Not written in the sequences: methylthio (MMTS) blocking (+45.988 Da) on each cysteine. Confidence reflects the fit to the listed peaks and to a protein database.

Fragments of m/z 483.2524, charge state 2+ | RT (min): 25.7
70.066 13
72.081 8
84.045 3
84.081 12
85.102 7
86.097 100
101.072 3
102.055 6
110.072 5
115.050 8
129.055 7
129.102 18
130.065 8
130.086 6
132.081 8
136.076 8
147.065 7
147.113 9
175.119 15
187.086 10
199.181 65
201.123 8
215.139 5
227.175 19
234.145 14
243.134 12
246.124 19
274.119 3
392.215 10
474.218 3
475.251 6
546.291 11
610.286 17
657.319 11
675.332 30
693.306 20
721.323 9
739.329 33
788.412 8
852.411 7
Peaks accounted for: y1+ = 147.113, y2+ = 234.145, y4+ = 392.215, y6+ = 610.286, y7+ = 739.329, y8+ = 852.411, b2+ = 227.175, y1-H2O+ = 129.102, y1-NH3+ = 130.086, y5-CH4SO+ = 475.251, y6-CH4SO+ = 546.291, y7-CH4SO+ = 675.332, y7-H2O+ = 721.323, y8-CH4SO+ = 788.412, a2+ = 199.181, internal LE-CO = 215.139, internal LE = 243.134, Imm-E-H2O = 84.045, Imm-K-NH3 = 84.081, Imm-L/I = 86.097, Imm-E = 102.055
Shortlist:
* LLEAM[Oxidation]GTSK [0.99]
Mods: oxidation on M5
Molecular formula: C40H72N10O15S
Calculated monoisotopic mass: 964.4899 Da
Precursor error: +0.3 ppm
Share of listed intensity explained: 70%
Species: Homo sapiens
Observed mass: 964.490 Da

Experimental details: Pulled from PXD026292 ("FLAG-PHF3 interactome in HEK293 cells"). The sample under study is from Homo sapiens. Recorded for this sample: strain: HEK293T; material: cells (anti-FLAG immunoprecipitate); time: 48 h after transfection; extract: glycine eluate, trypsin digest. Digested with trypsin. Precursors were fragmented using HCD; instrument: Q Exactive.